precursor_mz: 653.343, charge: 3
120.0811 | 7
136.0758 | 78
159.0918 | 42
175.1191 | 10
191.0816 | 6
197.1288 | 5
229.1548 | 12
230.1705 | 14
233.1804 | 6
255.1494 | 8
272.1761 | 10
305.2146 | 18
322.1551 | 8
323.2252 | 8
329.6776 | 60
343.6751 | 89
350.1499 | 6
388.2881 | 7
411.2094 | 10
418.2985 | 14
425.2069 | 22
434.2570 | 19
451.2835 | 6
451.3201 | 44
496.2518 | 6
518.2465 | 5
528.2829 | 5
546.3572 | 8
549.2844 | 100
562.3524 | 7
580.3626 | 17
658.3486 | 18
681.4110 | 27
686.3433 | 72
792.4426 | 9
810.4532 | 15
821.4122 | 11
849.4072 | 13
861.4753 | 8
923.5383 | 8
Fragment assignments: y1 451.3201, y2 580.3626, y3 681.4110, y4 810.4532, y5 923.5383, b1 434.2570, b2 549.2844, b3 686.3433, b3^2 343.6751, b4 849.4072, b4^2 425.2069, b5^2 518.2465, y2-18 562.3524, y4-18 792.4426, a3 658.3486, a4 821.4122, internal YW-28 322.1551, internal YW 350.1499, imm. Y 136.0758, imm. W 159.0918, tag ion 305.2146
Top candidate: [TMTpro]-EDHYWLETEK[TMTpro]
Match probability: 99%
PTMs: a TMTpro tag on the N-terminus and a TMTpro tag on K10; Molecular formula: C77[13C]14H134N16[15N]4O27; Calculated monoisotopic mass: 1957.0078 Da; Matched intensity: 75%; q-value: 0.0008; Order taken from the database: none

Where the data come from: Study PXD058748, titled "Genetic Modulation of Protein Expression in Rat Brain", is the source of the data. This one is from Rattus norvegicus. Sample details: material: whole brain. The protease here was trypsin. Spectra from Orbitrap Fusion, fragmentation method HCD.